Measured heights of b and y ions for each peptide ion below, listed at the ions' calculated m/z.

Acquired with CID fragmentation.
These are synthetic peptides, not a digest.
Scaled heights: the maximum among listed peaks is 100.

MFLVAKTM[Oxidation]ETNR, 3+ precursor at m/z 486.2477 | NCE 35
	145.085	1 = y_2 2+
	175.119	1 = y_1
	195.608	1 = y_3 2+
	260.130	1 = y_4 2+
	279.116	28 = b_2
	289.162	1 = y_2
	333.647	1 = y_5 2+
	384.171	9 = y_6 2+
	390.210	1 = y_3
	392.200	16 = b_3
	396.228	1 = b_7 2+
	448.219	8 = y_7 2+
	469.746	4 = b_8 2+
	483.737	1 = y_8 2+
	491.269	1 = b_4
	519.252	1 = y_4
	533.271	41 = y_9 2+
	534.267	23 = b_9 2+
	562.306	1 = b_5
	584.791	1 = b_10 2+
	589.814	100 = y_10 2+
	641.812	1 = b_11 2+
	663.348	36 = y_11 2+
	666.288	1 = y_5
	690.401	1 = b_6
	767.335	11 = y_6
	791.448	1 = b_7
	895.430	1 = y_7
	938.484	1 = b_8
	966.467	1 = y_8
	1067.526	1 = b_9

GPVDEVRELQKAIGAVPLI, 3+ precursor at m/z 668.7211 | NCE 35
	245.186	1 = y_2
	254.150	1 = b_3
	342.239	23 = y_3
	369.177	1 = b_4
	377.198	1 = b_7 2+
	441.295	3 = y_9 2+
	441.307	3 = y_4
	498.219	1 = b_5
	498.261	1 = b_9 2+
	505.324	1 = y_10 2+
	512.344	1 = y_5
	561.866	1 = y_11 2+
	562.291	1 = b_10 2+
	569.366	1 = y_6
	597.288	1 = b_6
	626.338	2 = b_11 2+
	626.387	2 = y_12 2+
	682.450	1 = y_7
	704.438	1 = y_13 2+
	718.399	5 = b_13 2+
	746.910	1 = b_14 2+
	753.389	1 = b_7
	753.487	1 = y_8
	782.428	11 = b_15 2+
	818.493	2 = y_15 2+
	831.962	100 = b_16 2+
	876.007	1 = y_16 2+
	880.489	3 = b_17 2+
	881.582	2 = y_9
	882.432	1 = b_8
	925.541	1 = y_17 2+
	937.031	24 = b_18 2+
	995.516	1 = b_9
	1009.640	1 = y_10
	1122.724	1 = y_11
	1123.574	2 = b_10
	1251.669	1 = b_11
	1251.767	1 = y_12
	1322.706	1 = b_12
	1506.937	1 = y_14

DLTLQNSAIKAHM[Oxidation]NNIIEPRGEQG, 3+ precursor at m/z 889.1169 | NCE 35
	322.162	1 = y_6 2+
	330.166	5 = b_3
	333.140	1 = y_3
	443.225	5 = y_8 2+
	443.250	5 = b_4
	546.263	4 = y_5
	571.309	15 = b_5
	578.322	2 = b_11 2+
	643.316	100 = y_6
	685.352	8 = b_6
	687.328	19 = y_12 2+
	720.369	12 = b_13 2+
	755.857	14 = y_13 2+
	772.358	30 = y_7
	772.384	30 = b_7
	777.391	13 = b_14 2+
	791.376	14 = y_14 2+
	834.412	18 = b_15 2+
	843.421	18 = b_8
	855.423	25 = y_15 2+
	885.442	1 = y_8
	911.965	16 = y_16 2+
	947.484	23 = y_17 2+
	947.496	23 = b_17 2+
	956.505	5 = b_9
	991.000	15 = y_18 2+
	998.527	15 = y_9
	1012.018	29 = b_18 2+
	1048.021	66 = y_19 2+
	1084.600	1 = b_10
	1112.050	42 = y_20 2+
	1112.569	42 = y_10
	1138.594	3 = b_20 2+
	1155.637	7 = b_11
	1168.592	23 = y_21 2+
	1219.116	12 = y_22 2+
	1226.612	10 = y_11
	1231.626	5 = b_22 2+
	1275.658	1 = y_23 2+
	1292.696	6 = b_12
	1295.656	1 = b_23 2+
	1373.648	4 = y_12
	1439.731	1 = b_13
	1510.707	2 = y_13
	1581.744	1 = y_14
	1780.901	1 = b_16

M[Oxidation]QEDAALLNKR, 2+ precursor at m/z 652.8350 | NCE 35
	276.101	21 = b_2
	303.214	9 = y_2
	322.216	2 = y_5 2+
	393.253	4 = y_7 2+
	405.144	17 = b_3
	417.257	29 = y_3
	450.767	8 = y_8 2+
	515.288	12 = y_9 2+
	520.171	34 = b_4
	530.341	44 = y_4
	565.779	1 = b_10 2+
	579.317	20 = y_10 2+
	591.208	8 = b_5
	643.425	100 = y_5
	662.245	4 = b_6
	714.462	34 = y_6
	775.329	11 = b_7
	785.499	62 = y_7
	888.413	7 = b_8
	900.526	48 = y_8
	1002.456	4 = b_9
	1029.569	44 = y_9
	1130.551	5 = b_10
	1157.627	5 = y_10